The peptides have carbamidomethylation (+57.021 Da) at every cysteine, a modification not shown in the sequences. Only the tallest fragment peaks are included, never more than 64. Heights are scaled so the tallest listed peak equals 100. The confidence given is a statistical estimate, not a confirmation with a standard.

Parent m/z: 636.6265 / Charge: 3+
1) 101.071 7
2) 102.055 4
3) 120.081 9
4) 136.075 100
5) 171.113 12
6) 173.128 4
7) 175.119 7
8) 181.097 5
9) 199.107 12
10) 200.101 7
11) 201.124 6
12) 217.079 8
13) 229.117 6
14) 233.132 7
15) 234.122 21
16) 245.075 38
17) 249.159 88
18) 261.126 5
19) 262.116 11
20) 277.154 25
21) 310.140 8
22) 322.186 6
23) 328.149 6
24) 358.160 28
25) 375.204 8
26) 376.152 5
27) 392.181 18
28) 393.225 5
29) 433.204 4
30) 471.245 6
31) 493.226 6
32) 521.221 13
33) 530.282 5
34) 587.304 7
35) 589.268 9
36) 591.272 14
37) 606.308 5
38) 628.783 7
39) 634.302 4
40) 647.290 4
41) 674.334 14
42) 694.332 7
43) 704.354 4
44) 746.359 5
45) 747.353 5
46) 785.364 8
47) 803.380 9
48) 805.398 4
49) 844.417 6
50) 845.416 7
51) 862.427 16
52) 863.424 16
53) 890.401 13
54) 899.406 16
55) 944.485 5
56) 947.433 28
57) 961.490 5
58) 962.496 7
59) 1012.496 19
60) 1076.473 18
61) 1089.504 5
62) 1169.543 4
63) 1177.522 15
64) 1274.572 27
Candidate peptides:
1) YLDELPTEGSESGHAFR [fairly confident, 90%]
Chemical formula: C83H122N22O30 | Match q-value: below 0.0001 | Order not fixed by the main ion series: Y1-L2
What each peak is: 102.055 immonium E, 120.081 immonium F, 136.075 immonium Y, 171.113 internal PT-CO, 175.119 y1+, 181.097 internal PT-H2O, 199.107 internal PT, 217.079 internal SE, 229.117 internal LD, 245.075 internal DE, 249.159 a2+, 277.154 b2+, 310.140 internal PTE-H2O, 322.186 y2+, 328.149 internal PTE, 358.160 internal LDE, 392.181 b3+, 393.225 y3+, 471.245 internal LDEL, 493.226 a4+, 521.221 b4+, 530.282 y4+, 587.304 y5+, 589.268 y11++, 606.308 a5+, 628.783 y12-H2O++, 634.302 b5+, 674.334 y6+, 694.332 y13++, 785.364 y7-H2O+, 803.380 y7+, 890.401 y8+, 947.433 y9+, 1076.473 y10+, 1177.522 y11+, 1274.572 y12+
Further peaks fit a co-eluting peptide: ISTSEEVAQVGTISANGDK, 3+, precursor 635.98. Ions: 201.124 b2+, 433.204 y4+, 591.272 y6+, 647.290 b6+, 704.354 y7+, 746.359 b7+, 805.398 y8+, 862.427 y9+, 961.490 y10+

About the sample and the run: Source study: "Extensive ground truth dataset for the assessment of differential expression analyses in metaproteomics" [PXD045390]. FASP (pure cultures, matrix 1) or S-Trap (matrices 2, 3) lysis and tryptic digestion, C18 desalting; peptides mixed at defined ratios; 1 µg on 75 cm C18 nanoLC, 140 min gradient, Orbitrap Exploris 480 DDA top15. The proteins were cleaved with trypsin. Fragmentation was carried out by HCD, with Orbitrap Exploris 480 as the instrument.